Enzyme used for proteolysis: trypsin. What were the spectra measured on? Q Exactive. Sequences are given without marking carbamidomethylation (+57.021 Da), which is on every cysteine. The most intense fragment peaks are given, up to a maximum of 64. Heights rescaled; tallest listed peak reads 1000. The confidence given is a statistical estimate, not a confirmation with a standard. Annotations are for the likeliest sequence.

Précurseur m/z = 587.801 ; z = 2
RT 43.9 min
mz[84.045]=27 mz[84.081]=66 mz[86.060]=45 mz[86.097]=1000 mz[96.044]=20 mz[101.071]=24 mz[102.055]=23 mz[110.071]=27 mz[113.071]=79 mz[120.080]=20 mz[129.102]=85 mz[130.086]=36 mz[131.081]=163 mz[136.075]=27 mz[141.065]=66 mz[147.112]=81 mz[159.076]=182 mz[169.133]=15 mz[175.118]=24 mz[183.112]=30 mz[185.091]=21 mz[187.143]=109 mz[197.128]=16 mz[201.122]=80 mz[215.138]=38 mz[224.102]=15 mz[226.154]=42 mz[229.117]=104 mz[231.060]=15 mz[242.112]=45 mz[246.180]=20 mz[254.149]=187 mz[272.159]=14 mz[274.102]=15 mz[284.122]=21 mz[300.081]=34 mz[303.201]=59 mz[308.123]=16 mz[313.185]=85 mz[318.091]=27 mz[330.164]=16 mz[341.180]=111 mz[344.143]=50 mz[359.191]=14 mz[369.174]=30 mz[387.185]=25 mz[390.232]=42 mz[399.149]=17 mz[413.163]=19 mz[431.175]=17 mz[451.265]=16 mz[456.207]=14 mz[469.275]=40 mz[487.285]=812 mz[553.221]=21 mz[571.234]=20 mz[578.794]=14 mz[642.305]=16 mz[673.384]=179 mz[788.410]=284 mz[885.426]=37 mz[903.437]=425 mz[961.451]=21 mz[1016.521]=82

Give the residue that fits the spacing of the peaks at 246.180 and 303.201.
They sit 57.021 apart, and that matches glycine (G) (residue mass 57.021).

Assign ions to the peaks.
147.112 [y1]; 246.180 [y2]; 303.201 [y3]; 390.232 [y4]; 487.285 [y5]; 673.384 [y7]; 788.410 [y8]; 903.437 [y9]; 1016.521 [y10]; 159.076 [b2]; 272.159 [b3]; 387.185 [b4]; 129.102 [y1-H2O]; 130.086 [y1-NH3]; 469.275 [y5-H2O]; 885.426 [y9-H2O]; 141.065 [b2-H2O]; 254.149 [b3-H2O]; 369.174 [b4-H2O]; 571.234 [b6-H2O]; 131.081 [a2]; 359.191 [a4]; 578.794 [precursor-H2O(2+)]; 169.133 [int VP-CO]; 185.091 [int PS]; 187.143 [int TL-CO]; 197.128 [int VP]; 201.122 [int LD-CO]; 215.138 [int TL]; 224.102 [int PSG-H2O]; 229.117 [int LD]; 231.060 [int DD]; 242.112 [int PSG]; 300.081 [int DDS-H2O]; 318.091 [int DDS]; 330.164 [int TLD]; 341.180 [int VPSG]; 344.143 [int LDD]; 431.175 [int LDDS]; 84.081 [imm. K-NH3]; 86.097 [imm. L/I]

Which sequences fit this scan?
{"GTLDDSVPSGVK": 0.99}

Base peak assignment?
The signal at m/z 86.097 corresponds to imm. L/I, namely the immonium ion of leucine or isoleucine.

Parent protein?
Plakophilin 1 (PKP1, A0A671YI06), residues 511 to 522.